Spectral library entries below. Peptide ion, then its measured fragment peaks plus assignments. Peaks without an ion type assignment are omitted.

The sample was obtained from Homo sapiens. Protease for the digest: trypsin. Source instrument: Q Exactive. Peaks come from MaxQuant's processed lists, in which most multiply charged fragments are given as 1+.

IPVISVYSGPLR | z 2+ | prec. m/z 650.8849
136.075 <8> = imm. Y; 175.118 <28> = y1; 183.149 <16> = a2; 211.143 <31> = b2
310.211 <36> = b3; 397.243 <5> = int PVIS; 442.276 <8> = y4; 529.308 <13> = y5
692.370 <42> = y6; 791.437 <22> = y7; 878.469 <100> = y8; 991.552 <95> = y9
1090.621 <46> = y10; 1187.672 <30> = y11
Est. probability: 99%

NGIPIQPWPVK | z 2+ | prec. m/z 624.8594
101.071 <9> = imm. Q; 129.102 <13> = y1-H2O; 130.086 <8> = y1-NH3; 144.076 <15> = a2
147.112 <23> = y1; 169.133 <5> = int PV-CO; 172.071 <74> = b2; 183.149 <16> = int IP-CO
197.128 <6> = int PV; 211.143 <11> = int IP; 226.118 <16> = int QP; 267.144 <5> = b3-H2O
268.129 <12> = b3-NH3; 284.138 <7> = int PW; 285.155 <55> = b3; 339.201 <30> = int PIQ
343.233 <36> = y3; 436.253 <6> = int PIQP; 482.784 <4> = y8^2+; 622.334 <10> = int PIQPW
737.397 <13> = y6-NH3; 964.558 <100> = y8
Est. probability: 99%

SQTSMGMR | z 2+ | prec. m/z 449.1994
101.071 <3> = imm. Q; 104.053 <5> = imm. M; 112.087 <2> = imm. R-NH3; 158.092 <6> = y1-NH3
175.118 <17> = y1; 188.102 <3> = a2; 189.069 <2> = int MG; 198.086 <2> = b2-H2O
199.071 <9> = b2-NH3; 216.097 <30> = b2; 276.099 <2> = int SMG; 289.135 <4> = y2-NH3
299.133 <2> = b3-H2O; 300.117 <3> = b3-NH3; 306.157 <2> = y2; 317.144 <3> = b3
346.153 <8> = y3-NH3; 363.180 <22> = y3; 477.194 <5> = y4-NH3; 494.219 <17> = y4
563.242 <1> = y5-H2O; 564.225 <3> = y5-NH3; 581.252 <40> = y5; 664.283 <9> = y6-H2O
682.298 <100> = y6; 792.348 <6> = y7-H2O; 793.330 <19> = y7-NH3
Est. probability: 99%